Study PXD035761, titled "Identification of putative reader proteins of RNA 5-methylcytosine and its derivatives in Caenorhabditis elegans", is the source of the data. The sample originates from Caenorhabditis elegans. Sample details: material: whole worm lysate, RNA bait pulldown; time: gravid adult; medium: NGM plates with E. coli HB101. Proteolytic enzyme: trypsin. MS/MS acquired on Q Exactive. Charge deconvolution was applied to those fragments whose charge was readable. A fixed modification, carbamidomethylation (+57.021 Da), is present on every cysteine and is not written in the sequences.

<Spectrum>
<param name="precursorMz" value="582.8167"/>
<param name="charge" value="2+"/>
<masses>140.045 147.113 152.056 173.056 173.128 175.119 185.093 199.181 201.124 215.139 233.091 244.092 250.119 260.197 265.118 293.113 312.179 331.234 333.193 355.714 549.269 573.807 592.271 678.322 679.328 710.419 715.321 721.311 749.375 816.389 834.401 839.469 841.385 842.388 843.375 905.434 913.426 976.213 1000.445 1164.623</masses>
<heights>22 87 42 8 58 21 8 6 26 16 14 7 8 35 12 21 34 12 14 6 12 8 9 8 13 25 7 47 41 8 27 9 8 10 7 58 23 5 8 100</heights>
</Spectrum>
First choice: (-17.03)-QTIEHELALK
ID confidence: 99%
Runners-up: none close
Modified residues: cyclisation to pyroglutamate on the N-terminus; Chemical formula: C52H85N13O17; Matched intensity: 50%; Bonds covered: 7 of 9; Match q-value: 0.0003; Precursor neutral mass: 1163.619 Da; Stretches of unproven order: Q1-I3
What each peak is:
y1+ 147.11
y2+ 260.20
y3+ 331.23
y6+ 710.42
y6++ 355.71
y7+ 839.47
b5+ 592.27
b6+ 721.31
b7+ 834.40
b8+ 905.43
b7-H2O+ 816.39
a2+ 185.09
precursor-H2O++ 573.81
precursor+ 1164.62